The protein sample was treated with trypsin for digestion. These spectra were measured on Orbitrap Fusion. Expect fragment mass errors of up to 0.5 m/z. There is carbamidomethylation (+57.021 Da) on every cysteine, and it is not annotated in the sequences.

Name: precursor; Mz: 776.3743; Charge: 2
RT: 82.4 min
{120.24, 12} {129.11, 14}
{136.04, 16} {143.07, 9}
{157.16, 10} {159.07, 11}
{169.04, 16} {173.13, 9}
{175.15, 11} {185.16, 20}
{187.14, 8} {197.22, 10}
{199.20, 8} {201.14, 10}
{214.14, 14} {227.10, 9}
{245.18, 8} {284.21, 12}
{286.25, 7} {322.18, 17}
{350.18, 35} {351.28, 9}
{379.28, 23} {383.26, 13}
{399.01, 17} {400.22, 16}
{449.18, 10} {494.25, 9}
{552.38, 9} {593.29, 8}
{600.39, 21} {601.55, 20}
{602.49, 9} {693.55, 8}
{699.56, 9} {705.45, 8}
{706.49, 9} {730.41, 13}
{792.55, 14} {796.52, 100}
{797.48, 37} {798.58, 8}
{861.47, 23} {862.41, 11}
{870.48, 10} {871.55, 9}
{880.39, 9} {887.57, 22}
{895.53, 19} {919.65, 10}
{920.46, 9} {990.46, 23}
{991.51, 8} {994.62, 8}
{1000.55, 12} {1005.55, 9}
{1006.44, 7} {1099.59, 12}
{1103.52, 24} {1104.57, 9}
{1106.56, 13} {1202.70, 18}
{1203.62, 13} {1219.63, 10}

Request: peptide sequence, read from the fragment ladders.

The 2+ precursor ion, m/z 776.3743, has neutral mass 1550.734 Da.

y fragments, read from the C-terminus, starting with one water and one proton (19.018):
y1 175.15: +156.13 = R
y3 379.28: +204.13 = possibly F + G, or G + M(+15.99) (order not shown)
y4 494.25: +114.97 = D
y5 593.29: +99.04 = V
y6 730.41: +137.12 = H
y7 861.47: +131.06 = M
y8 990.46: +128.99 = E
y9 1103.52: +113.06 = L/I
y10 1202.70: +99.18 = V
Delta (MH+ - last y): 349.04 = possibly W + Y (order not shown)

b series, N-terminal end first, starting from the mass of a proton (1.007):
b2 350.18: +349.17 = possibly W + Y (order not shown)
b3 449.18: +99.00 = V

These singly charged ions give only part of the sequence: {349.17}VLEMHVD{204.13}R. Leu and Ile weigh the same, so both are written L.

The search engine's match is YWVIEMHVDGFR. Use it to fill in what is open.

YW weighs 349.143, for the gap of 349.17.
GF weighs 204.090, for the gap of 204.13.
Its calculated mass is 1550.734 Da, and the precursor gives 1550.734.

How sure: 0.99
Peak identities: 120.24 immonium F, 157.16 y1-H2O, 159.07 immonium W, 175.15 y1, 322.18 y2 or a2, 350.18 b2, 351.28 b2 isotope, 379.28 y3, 449.18 b3, 494.25 y4, 552.38 y9++, 593.29 y5, 730.41 y6, 861.47 y7, 862.41 y7 isotope, 990.46 y8, 991.51 y8 isotope, 1103.52 y9, 1104.57 y9 isotope, 1202.70 y10, 1203.62 y10 isotope